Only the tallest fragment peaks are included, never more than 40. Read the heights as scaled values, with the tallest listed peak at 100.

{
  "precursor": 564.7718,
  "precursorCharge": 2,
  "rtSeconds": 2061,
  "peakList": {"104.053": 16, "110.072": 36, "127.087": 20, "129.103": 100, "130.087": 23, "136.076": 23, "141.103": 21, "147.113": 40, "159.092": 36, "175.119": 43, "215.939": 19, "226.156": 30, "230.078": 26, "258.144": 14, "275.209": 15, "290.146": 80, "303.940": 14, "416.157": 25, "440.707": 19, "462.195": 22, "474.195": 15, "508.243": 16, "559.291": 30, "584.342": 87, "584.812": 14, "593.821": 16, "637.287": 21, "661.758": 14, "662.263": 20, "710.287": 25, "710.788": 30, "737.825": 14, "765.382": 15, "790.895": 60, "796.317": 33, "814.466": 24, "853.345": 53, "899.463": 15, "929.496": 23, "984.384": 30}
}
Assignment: NDWEPPDKK
Confidence: 99%
Runners-up: none close
Elemental formula: C50H73N13O17; Calculated monoisotopic mass: 1127.5247 Da; Mass error: +3.8 ppm; Cleavages seen: 5 of 8; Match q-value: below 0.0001
Annotation: y1-H2O at 129.10 | y1-NH3 at 130.09 | y1 at 147.11 | immonium W at 159.09 | b2 at 230.08 | y2 at 275.21 | b3 at 416.16 | y5 at 584.34 | y7 at 899.46

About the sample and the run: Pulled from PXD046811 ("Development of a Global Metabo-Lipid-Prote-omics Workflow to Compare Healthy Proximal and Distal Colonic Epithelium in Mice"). Biological source: Mus musculus. Conditions of this sample: genotype: wild type; health: healthy. Proteins were cut into peptides with trypsin. Instrument = Q Exactive HF-X; fragmentation = HCD.